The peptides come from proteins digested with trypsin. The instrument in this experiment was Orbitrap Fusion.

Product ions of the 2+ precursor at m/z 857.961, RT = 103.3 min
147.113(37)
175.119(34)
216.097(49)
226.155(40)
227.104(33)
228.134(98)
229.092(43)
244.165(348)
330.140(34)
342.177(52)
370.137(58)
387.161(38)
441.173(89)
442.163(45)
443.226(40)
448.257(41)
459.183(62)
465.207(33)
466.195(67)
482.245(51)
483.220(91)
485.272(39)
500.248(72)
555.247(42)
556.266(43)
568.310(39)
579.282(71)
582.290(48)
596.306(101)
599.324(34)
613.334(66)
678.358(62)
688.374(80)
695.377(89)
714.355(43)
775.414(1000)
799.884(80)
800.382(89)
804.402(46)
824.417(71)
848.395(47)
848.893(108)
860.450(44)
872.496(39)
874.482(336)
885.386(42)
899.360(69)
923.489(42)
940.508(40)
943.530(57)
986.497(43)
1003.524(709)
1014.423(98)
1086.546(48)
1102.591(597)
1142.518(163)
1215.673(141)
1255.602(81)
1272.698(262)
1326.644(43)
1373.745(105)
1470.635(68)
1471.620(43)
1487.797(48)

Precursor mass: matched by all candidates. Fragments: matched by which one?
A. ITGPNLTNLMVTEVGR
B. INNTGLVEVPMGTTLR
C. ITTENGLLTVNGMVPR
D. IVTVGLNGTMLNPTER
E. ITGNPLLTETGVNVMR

Option B: INNTGLVEVPMGTTLR.

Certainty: 0.99
Fragment matches: y1 = 175.12, y6 = 678.36, y7 = 775.41, y8 = 874.48, y9 = 1003.52, y10 = 1102.59, y11 = 1215.67, y12 = 1272.70, y13 = 1373.75, y14 = 1487.80, b2 = 228.13, b3 = 342.18, b4 = 443.23, b5 = 500.25, b6 = 613.33, b9 = 940.51, y9-17 = 986.50, b5-17 = 483.22, b6-17 = 596.31, b7-17 = 695.38, b8-17 = 824.42, b9-17 = 923.49, internal-NT = 216.10, internal-NN = 229.09, internal-NNT = 330.14, internal-NNTG = 387.16